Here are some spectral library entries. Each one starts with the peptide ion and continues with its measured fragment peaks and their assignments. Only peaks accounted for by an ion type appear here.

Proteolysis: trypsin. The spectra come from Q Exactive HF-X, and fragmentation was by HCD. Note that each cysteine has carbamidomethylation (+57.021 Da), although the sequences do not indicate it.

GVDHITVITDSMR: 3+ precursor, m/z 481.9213
#1 (609.275 100) "y5"
#2 (393.197 51) "y3"
#3 (508.226 42) "y4"
#4 (704.381 35) "b7-H2O"
#5 (129.104 28) "a2"
#6 (623.323 27) "b6"
#7 (175.122 25) "y1"
#8 (605.313 19) "b6-H2O"
#9 (409.188 9) "b4"
#10 (110.073 9) "H immonium"
#11 (157.099 7) "b2"
#12 (366.182 6) "int. DHI"
#13 (104.055 5) "M immonium"
P(correct): 0.99

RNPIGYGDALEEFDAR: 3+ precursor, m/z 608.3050
#1 (766.347 100) "y6"
#2 (246.160 77) "y2"
#3 (944.471 72) "b9"
#4 (873.434 72) "b8"
#5 (637.303 60) "y5"
#6 (538.318 42) "b5"
#7 (136.078 37) "Y immonium"
#8 (508.258 34) "y4"
#9 (879.431 30) "y7"
#10 (481.294 28) "b4"
#11 (361.188 19) "y3"
#12 (701.382 17) "b6"
#13 (120.083 14) "F immonium"
#14 (748.336 13) "y6-H2O"
#15 (271.155 13) "b2"
#16 (393.147 12) "int. GYGD"
#17 (243.136 12) "int. LE"
#18 (175.121 11) "y1"
#19 (1057.556 10) "b10"
#20 (950.464 8) "y8"
#21 (215.141 8) "int. LE-CO"
#22 (437.220 7) "b8++"
#23 (193.100 7) "int. GY-CO"
#24 (102.057 7) "E immonium"
#25 (336.124 7) "int. YGD"
#26 (221.095 7) "int. GY"
#27 (453.300 7) "a4"
#28 (351.195 6) "b6++"
#29 (1029.558 6) "a10"
#30 (673.388 6) "a6"
#31 (472.738 6) "b9++"
#32 (1122.520 5) "y10"
#33 (187.074 5) "int. DA"
#34 (244.097 5) "int. GDA"
P(correct): 0.99